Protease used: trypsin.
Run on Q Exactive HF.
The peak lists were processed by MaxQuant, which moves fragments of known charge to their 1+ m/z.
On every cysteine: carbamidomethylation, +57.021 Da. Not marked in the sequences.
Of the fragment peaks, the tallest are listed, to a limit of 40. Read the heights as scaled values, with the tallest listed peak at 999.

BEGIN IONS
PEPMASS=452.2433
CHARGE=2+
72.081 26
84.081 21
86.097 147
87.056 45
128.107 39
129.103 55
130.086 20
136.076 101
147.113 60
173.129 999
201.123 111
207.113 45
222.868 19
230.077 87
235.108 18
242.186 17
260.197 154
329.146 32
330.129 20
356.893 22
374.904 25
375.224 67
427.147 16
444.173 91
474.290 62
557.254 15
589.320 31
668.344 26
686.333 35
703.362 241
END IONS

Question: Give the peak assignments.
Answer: 147.113 -> y1 +K | 260.197 -> y2 +L | 375.224 -> y3 +D | 474.290 -> y4 +V | 589.320 -> y5 +D | 703.362 -> y6 +N | 201.123 -> b2 +SI | 129.103 -> y1-H2O | 130.086 -> y1-NH3 | 242.186 -> y2-H2O | 686.333 -> y6-NH3 | 173.129 -> a2 | 230.077 -> internal ND | 329.146 -> internal NDV | 330.129 -> internal DVD | 444.173 -> internal NDVD | 72.081 -> immonium V | 84.081 -> immonium K-NH3 | 86.097 -> immonium L/I | 87.056 -> immonium N

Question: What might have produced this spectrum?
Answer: SINDVDLK, 0.99